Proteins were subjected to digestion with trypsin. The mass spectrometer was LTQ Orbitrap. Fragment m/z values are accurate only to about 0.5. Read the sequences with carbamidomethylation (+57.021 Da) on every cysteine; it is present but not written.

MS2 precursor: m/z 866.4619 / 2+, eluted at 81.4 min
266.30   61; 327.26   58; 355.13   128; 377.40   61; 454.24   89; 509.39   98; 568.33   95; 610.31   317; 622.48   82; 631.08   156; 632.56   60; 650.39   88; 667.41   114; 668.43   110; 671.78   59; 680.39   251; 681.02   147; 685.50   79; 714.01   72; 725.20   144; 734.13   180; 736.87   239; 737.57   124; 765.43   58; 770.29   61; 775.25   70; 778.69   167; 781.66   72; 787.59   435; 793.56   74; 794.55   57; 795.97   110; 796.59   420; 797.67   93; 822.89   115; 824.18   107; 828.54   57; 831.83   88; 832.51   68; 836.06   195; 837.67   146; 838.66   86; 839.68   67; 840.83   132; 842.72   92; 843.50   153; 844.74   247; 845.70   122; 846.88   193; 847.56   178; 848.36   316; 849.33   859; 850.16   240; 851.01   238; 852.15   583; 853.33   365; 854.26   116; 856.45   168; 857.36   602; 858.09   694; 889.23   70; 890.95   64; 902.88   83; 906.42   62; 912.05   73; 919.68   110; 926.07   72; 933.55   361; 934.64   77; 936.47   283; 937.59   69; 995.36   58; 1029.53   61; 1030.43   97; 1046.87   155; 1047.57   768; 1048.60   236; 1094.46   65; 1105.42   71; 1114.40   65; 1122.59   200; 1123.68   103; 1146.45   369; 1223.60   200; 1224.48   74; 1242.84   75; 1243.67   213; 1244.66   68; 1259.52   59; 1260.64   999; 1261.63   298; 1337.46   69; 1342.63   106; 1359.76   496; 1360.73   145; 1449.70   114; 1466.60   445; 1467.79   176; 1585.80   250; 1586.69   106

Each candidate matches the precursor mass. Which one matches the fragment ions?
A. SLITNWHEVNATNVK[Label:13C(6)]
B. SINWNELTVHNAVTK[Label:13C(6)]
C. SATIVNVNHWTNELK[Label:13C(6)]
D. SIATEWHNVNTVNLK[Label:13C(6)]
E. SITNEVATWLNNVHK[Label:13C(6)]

The peptide is SATIVNVNHWTNELK[Label:13C(6)] (C). Matched ions (b and y): 3 for A, 2 for B, 21 for C, 8 for D and 2 for E.

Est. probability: 0.99
Peak labels: 266.30 y2 | 509.39 y4 | 610.31 y5 | 796.59 y6 | 933.55 y7 | 1047.57 y8 | 1146.45 y9 | 1260.64 y10 | 631.08 y10²⁺ | 1359.76 y11 | 680.39 y11²⁺ | 736.87 y12²⁺ | 787.59 y13²⁺ | 822.89 y14²⁺ | 685.50 b7 | 936.47 b9 | 1122.59 b10 | 1223.60 b11 | 1466.60 b13 | 377.40 y3-H2O | 1029.53 y8-H2O | 355.13 b4-H2O | 454.24 b5-H2O | 568.33 b6-H2O | 667.41 b7-H2O | 1449.70 b13-NH3 | 857.36 precursor-H2O²⁺ | 797.67 y6 iso1 | 934.64 y7 iso1 | 937.59 b9 iso1 | 1048.60 y8 iso1 | 1123.68 b10 iso1 | 1224.48 b11 iso1 | 1261.63 y10 iso1 | 1360.73 y11 iso1 | 1467.79 b13 iso1